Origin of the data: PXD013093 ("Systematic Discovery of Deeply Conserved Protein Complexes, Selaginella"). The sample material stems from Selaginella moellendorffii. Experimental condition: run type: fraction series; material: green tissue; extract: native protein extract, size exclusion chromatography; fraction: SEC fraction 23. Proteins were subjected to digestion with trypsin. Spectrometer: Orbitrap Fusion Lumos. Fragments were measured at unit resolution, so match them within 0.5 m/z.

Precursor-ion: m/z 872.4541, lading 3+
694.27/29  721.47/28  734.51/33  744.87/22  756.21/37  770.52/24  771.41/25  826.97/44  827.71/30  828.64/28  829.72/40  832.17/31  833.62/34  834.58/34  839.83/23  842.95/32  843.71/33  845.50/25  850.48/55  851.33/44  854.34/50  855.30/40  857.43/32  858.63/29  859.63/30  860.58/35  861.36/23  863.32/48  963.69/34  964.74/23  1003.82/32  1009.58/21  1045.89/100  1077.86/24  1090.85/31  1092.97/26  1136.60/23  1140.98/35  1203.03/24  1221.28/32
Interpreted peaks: 721.47 = y7 | 850.48 = y8 +E | 963.69 = y9 +L | 1045.89 = y20++ | 839.83 = y24+++ | 770.52 = b15++ | 826.97 = b16++ +L | 1092.97 = b21++ | 1221.28 = b24++ +SGI | 1009.58 = a10 | 964.74 = y9 isotope
Likeliest peptide: VLDVVPNDKGQM(+15.99)AGVLLEDSSSGIR
Match confidence: fairly high, 90%
Mods: oxidation on M12
Formula: C110H187N31O40S
Cleavages seen: 8 of 24
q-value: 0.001
Residues the ladder does not order: L2-V5, P6-V15, D19-S21, S22-I24